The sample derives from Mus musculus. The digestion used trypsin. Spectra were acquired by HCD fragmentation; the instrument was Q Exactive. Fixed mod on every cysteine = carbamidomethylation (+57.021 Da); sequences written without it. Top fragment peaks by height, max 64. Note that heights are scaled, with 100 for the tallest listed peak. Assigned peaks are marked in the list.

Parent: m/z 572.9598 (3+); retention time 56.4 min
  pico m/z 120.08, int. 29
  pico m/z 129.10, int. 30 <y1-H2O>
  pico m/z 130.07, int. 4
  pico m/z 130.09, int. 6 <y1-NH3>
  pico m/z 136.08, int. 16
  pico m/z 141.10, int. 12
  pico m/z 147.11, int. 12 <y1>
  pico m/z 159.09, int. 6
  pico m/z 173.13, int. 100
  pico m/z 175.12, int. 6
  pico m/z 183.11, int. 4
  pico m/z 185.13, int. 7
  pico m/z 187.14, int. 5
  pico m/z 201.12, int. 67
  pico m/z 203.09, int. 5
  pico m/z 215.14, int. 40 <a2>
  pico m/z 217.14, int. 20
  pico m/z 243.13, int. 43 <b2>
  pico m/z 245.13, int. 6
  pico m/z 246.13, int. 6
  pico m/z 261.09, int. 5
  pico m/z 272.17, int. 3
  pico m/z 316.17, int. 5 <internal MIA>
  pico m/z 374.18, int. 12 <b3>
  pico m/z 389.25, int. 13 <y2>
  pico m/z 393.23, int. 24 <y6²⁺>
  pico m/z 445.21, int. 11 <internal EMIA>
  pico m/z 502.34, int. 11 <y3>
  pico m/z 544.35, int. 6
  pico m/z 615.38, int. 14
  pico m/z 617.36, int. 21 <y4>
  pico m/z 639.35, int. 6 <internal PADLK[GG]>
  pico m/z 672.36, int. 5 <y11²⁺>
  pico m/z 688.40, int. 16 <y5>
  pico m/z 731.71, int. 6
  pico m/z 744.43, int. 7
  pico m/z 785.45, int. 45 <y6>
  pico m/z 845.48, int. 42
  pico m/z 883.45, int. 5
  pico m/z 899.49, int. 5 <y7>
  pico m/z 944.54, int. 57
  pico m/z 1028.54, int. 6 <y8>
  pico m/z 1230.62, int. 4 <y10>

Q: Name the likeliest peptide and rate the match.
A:
#1 LEMIAMENPADLK[GG]K 99%
Apparently also in the isolation window: TVVTEAGNLLK, 2+, precursor 572.83. Ions: b2 201.12, y5 544.35, y6 615.38, y8 845.48, y9 944.54